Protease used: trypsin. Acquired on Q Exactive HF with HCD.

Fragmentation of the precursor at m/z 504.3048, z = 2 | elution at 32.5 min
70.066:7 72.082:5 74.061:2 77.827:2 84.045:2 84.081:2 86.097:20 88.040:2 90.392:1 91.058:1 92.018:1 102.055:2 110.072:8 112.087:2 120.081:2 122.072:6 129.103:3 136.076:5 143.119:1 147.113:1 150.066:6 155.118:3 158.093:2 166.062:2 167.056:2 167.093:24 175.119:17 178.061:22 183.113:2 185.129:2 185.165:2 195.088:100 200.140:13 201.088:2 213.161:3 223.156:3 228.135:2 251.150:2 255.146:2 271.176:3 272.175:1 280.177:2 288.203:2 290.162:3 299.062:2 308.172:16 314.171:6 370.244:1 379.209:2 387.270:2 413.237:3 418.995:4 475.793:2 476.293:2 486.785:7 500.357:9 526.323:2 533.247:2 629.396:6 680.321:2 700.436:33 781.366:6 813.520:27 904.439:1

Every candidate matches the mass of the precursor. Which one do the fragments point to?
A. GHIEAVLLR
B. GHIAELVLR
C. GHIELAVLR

Candidate B: GHIAELVLR.

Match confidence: almost certain
Peak labels: 175.119 = y1, 288.203 = y2, 387.270 = y3, 500.357 = y4, 629.396 = y5, 700.436 = y6, 813.520 = y7, 475.793 = y8^2, 195.088 = b2, 308.172 = b3, 379.209 = b4, 158.093 = y1-NH3, 271.176 = y2-NH3, 370.244 = y3-NH3, 290.162 = b3-H2O, 167.093 = a2, 280.177 = a3, 185.129 = internal IA, 185.165 = internal LV-CO, 201.088 = internal AE, 213.161 = internal LV, 223.156 = internal HI-CO, 251.150 = internal HI, 314.171 = internal IAE, 413.237 = internal AELV, 72.082 = immonium V, 84.045 = immonium E-H2O, 86.097 = immonium L/I, 102.055 = immonium E, 110.072 = immonium H, 112.087 = immonium R-NH3, 476.293 = y8^2 M+1